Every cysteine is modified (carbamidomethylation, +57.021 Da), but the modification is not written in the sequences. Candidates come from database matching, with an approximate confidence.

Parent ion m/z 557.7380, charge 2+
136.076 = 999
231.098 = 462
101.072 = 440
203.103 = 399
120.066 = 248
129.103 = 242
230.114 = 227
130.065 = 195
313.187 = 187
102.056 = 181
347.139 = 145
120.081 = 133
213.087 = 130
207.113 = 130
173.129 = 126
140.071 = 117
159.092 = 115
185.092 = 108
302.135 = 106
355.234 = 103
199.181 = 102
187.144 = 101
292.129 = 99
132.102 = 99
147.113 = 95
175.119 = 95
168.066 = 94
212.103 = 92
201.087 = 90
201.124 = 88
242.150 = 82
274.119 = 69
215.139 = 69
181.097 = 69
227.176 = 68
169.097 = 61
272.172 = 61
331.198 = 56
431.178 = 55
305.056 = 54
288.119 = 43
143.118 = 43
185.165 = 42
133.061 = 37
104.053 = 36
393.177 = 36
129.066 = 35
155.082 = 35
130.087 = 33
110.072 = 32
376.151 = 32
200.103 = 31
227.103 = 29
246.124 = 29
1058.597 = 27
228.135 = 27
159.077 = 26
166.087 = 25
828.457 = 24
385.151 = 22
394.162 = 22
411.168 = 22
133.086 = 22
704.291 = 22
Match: TEAESWYQT
Confidence: almost certain
Formula: C49H67N11O19
Backbone bonds with an ion: 5 of 8
Observed mass: 1113.461 Da
Termini: one end was not made by the enzyme
Residues whose order the peaks leave open: T1-E2, S5-W6, Y7-Q8
Fragment matches: Imm-Q = 101.07, y_1-H2O = 102.06, y_1 = 120.07, Imm-Y = 136.08, Imm-W = 159.09, internal EA = 201.09, a_2 = 203.10, b_2-H2O = 213.09, y_2-H2O = 230.11, b_2 = 231.10, internal SW-CO = 246.12, internal SW = 274.12, internal AES = 288.12, internal YQ = 292.13, b_3 = 302.14, y_3-H2O = 393.18, y_3-NH3 = 394.16, b_4 = 431.18, b_6 = 704.29

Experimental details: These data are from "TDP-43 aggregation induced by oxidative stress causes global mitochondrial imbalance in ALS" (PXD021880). The sample under study is from Mus musculus. Proteins were digested with trypsin. The instrument was Q Exactive HF. Processing: isotope clusters collapsed and converted to charge 1; other peaks left as measured.